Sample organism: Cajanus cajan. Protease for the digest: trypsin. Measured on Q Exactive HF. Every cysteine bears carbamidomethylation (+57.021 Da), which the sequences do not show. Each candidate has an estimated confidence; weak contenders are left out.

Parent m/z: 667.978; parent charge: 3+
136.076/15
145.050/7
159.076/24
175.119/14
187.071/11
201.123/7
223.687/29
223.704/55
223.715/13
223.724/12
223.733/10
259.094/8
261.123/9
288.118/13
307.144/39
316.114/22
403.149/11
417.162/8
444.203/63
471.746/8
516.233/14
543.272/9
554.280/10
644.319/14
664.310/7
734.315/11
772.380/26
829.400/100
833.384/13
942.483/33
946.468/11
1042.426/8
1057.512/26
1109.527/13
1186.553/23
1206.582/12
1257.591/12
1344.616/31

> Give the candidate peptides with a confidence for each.
AATGEEVSAEDLGGATVHCK (0.99)

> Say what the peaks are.
internal TG (159.076), internal GE (187.071), internal TV (201.123), internal EE (259.094), internal TGE (288.118), y2 (307.144), internal GEE (316.114), internal SAED (403.149), internal TGEE (417.162), y3 (444.203), y9^2 (471.746), y4 (543.272), y5 (644.319), y7 (772.380), y8 (829.400), y9 (942.483), b11-H2O (1042.426), y10 (1057.512), y11 (1186.553), y12 (1257.591), y13 (1344.616)

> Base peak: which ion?
Peak m/z 829.400 -> y8: the last 8 residues (GGATVHCK), charge 1+.

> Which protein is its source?
methylcrotonoyl-CoA carboxylase (KK1_043445, A0A151QZ09), residues 236 to 255.

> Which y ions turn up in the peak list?
y2, y3, y4, y5, y7, y8, y9, y10, y11, y12 and y13.